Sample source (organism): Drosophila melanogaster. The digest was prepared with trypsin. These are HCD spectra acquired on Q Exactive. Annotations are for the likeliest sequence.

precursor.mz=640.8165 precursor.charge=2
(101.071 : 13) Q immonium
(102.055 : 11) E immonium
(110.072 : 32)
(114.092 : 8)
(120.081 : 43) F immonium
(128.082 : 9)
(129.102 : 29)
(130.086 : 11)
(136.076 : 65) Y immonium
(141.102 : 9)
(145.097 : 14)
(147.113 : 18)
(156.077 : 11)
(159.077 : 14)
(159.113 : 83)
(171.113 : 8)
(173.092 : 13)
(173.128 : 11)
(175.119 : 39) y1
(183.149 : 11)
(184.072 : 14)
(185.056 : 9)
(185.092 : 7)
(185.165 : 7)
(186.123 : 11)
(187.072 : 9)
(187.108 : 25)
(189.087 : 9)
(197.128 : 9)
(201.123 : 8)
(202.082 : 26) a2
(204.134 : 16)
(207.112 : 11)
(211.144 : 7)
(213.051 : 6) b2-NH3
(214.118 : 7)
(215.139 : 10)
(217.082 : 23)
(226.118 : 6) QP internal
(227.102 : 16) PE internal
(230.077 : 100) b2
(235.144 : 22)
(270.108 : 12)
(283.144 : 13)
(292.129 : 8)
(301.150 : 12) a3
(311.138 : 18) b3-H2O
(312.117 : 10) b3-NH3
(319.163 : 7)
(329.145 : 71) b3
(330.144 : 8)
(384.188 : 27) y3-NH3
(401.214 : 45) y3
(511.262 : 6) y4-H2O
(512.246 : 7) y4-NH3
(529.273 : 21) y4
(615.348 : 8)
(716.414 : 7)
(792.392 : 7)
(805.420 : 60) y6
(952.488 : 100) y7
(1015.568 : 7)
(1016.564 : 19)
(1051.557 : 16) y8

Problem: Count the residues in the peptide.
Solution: The peptide has 10 residues.

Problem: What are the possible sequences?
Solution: NDVFYLQPER
Probability: 0.99

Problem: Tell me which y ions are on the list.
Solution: y1, y3, y4, y6, y7 and y8.

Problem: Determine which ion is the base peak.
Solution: The ion at m/z 230.077 is b2, corresponding to the first 2 residues (ND), charge 1+.

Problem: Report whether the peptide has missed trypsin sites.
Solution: It has none.

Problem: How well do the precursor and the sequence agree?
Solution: With a calculated m/z of 640.8171, the error comes to -1.0 ppm.